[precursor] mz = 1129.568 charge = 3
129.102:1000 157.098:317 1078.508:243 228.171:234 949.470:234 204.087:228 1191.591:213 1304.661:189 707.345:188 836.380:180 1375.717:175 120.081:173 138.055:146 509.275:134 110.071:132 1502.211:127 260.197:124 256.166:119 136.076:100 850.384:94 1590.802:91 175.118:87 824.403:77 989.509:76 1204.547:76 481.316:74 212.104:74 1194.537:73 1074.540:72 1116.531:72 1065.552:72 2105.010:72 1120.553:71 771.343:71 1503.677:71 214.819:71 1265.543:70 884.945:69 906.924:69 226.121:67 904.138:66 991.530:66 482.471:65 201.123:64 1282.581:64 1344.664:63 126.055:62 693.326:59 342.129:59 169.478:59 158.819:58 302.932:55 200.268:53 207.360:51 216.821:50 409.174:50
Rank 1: [Carbamyl]-IVKPPGEKPDEFESSISQALLELEMNSDLK
Assignment confidence: uncertain, 40%
Neutral mass: 3385.682 Da
Assigned peaks: 260.197 = y2; 707.345 = y6; 836.380 = y7; 949.470 = y8; 1078.508 = y9; 1191.591 = y10; 1304.661 = y11; 1375.717 = y12; 1590.802 = y14; 1502.211 = y27++; 157.098 = b1; 256.166 = b2; 481.316 = b4; 129.102 = a1; 228.171 = a2; 201.123 = int SI; 342.129 = int PDE; 509.275 = int PPGEK; 120.081 = immonium F

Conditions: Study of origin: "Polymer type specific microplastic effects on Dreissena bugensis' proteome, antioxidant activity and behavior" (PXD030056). Derived from Dreissena rostriformis bugensis. Sample details: material: digestive gland. The protein sample was treated with trypsin for digestion. The instrument used was Q Exactive HF-X.